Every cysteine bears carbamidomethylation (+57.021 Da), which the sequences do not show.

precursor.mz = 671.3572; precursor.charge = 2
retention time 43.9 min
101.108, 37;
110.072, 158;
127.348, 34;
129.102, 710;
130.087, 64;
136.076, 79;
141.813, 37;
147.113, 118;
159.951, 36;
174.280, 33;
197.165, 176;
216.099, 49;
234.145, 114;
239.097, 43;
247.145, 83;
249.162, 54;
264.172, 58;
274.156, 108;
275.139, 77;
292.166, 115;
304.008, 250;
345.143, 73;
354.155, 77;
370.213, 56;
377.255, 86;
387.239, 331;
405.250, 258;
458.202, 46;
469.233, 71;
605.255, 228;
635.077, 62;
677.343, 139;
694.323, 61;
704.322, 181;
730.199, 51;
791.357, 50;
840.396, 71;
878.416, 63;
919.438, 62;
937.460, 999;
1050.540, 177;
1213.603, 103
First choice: KYIPYSQEVSK (prob. 99%)
Modifications: none; Elemental formula: C62H96N14O19; Calculated mass: 1340.6976 Da; Bonds covered: 7 of 10; From protein: Chaperone protein ClpB (clpB, A0AAI8MQ63); Protein's organism: Helicobacter cinaedi
Peak labels: {"y1 +K": 147.11, "y2 +S": 234.15, "y6": 677.34, "y7 +Y": 840.40, "y8 +P": 937.46, "y8^2+": 469.23, "y9 +I": 1050.54, "y10 +Y": 1213.60, "b2 +KY": 292.17, "b3 +I": 405.25, "y1-H2O": 129.10, "y1-NH3": 130.09, "y8-H2O": 919.44, "b2-H2O": 274.16, "b2-NH3": 275.14, "b3-H2O": 387.24, "a1": 101.11, "a2": 264.17, "a3": 377.26, "internal SQ": 216.10, "internal PYSQE": 605.26, "internal PYSQEV": 704.32, "imm(Y)": 136.08}

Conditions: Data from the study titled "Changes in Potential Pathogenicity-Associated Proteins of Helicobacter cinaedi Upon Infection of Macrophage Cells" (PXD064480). The sample comes from Helicobacter cinaedi CCUG 18818 = ATCC BAA-847. Sample details: strain: ATCC BAA-847. Digestion: trypsin. Which instrument? Q Exactive HF.